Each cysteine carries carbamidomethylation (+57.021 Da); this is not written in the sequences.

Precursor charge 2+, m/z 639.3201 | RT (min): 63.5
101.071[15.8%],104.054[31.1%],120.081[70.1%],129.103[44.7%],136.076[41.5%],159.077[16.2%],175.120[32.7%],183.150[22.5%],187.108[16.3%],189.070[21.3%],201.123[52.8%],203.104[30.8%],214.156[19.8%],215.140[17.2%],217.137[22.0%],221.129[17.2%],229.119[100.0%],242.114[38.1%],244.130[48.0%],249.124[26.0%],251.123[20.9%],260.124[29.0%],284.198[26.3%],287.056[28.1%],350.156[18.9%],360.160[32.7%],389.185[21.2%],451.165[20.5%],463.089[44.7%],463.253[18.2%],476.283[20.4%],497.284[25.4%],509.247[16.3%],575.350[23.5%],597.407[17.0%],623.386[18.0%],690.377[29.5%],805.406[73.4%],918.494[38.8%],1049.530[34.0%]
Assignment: VEMLDDVTVTR, 90%
Chemical formula: C53H92N14O20S; Calculated mass: 1276.6333 Da; Error: -6.0 ppm; Cleavages seen: 7 of 10; Organism: Marchantia polymorpha; Precursor neutral mass: 1276.626 Da; Order taken from the database: V1-E2, T8-T10
Identified fragments:
ion	m/z
y1 +R	175.120
y4 +TVT	476.283
y5 +V	575.350
y6 +D	690.377
y7 +D	805.406
y8 +L	918.494
y9 +M	1049.530
b2 +VE	229.119
b3 +M	360.160
a2	201.123
Imm-M	104.054

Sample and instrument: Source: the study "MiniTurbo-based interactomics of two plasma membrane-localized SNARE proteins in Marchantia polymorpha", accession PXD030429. The sample analysed here came from Marchantia polymorpha. Streptavidin or Myc-Trap pulldown, on-bead trypsin digestion, stage-tip desalting; nanoLC C18 (EASY-nLC) coupled to Q Exactive (Plus), DDA Top10/Top15 HCD. Peptides were produced with trypsin as the protease. The peptide ions were fragmented by HCD; the mass spectrometer was Q Exactive.